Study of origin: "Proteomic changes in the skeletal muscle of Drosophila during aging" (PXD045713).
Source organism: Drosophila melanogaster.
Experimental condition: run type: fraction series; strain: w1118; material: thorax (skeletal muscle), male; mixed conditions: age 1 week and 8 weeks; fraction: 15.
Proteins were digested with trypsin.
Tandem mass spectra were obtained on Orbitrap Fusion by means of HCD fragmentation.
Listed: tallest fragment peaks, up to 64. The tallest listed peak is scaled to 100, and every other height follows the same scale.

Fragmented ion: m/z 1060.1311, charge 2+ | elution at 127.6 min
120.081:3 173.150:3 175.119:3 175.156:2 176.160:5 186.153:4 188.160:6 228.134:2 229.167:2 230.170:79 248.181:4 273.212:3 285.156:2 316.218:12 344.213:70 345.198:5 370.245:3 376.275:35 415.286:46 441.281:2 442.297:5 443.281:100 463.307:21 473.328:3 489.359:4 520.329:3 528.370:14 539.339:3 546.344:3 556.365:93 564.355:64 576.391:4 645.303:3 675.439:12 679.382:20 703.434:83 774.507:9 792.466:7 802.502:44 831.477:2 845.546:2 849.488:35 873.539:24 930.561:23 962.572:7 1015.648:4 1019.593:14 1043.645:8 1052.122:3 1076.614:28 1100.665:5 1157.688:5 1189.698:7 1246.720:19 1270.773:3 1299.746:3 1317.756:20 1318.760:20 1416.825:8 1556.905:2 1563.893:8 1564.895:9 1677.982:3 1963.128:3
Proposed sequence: (+229.16)-NVIFVAGLGGIGLDTSK(+229.16) (confidence 0.99)
PTMs: a TMT 6/10/11-plex tag on the N-terminus and a TMT 6/10/11-plex tag on K17
Backbone bonds with an ion: 16 of 16
Order taken from the database: none
Ion assignments: 376.28 (y1+), 463.31 (y2+), 564.36 (y3+), 679.38 (y4+), 792.47 (y5+), 849.49 (y6+), 962.57 (y7+), 1019.59 (y8+), 1076.61 (y9+), 1189.70 (y10+), 1246.72 (y11+), 1317.76 (y12+), 1416.83 (y13+), 1563.89 (y14+), 344.21 (b1+), 443.28 (b2+), 556.37 (b3+), 703.43 (b4+), 802.50 (b5+), 873.54 (b6+), 930.56 (b7+), 1043.65 (b8+), 1100.67 (b9+), 1157.69 (b10+), 1270.77 (b11+), 546.34 (y3-H2O+), 831.48 (y6-H2O+), 1299.75 (y12-H2O+), 539.34 (b3-NH3+), 316.22 (a1+), 415.29 (a2+), 528.37 (a3+), 675.44 (a4+), 774.51 (a5+), 845.55 (a6+), 1015.65 (a8+), 228.13 (int VAG), 285.16 (int GLGG), 120.08 (F immonium), 230.17 (intact tag), 1318.76 (y12+ isotope), 1564.90 (y14+ isotope)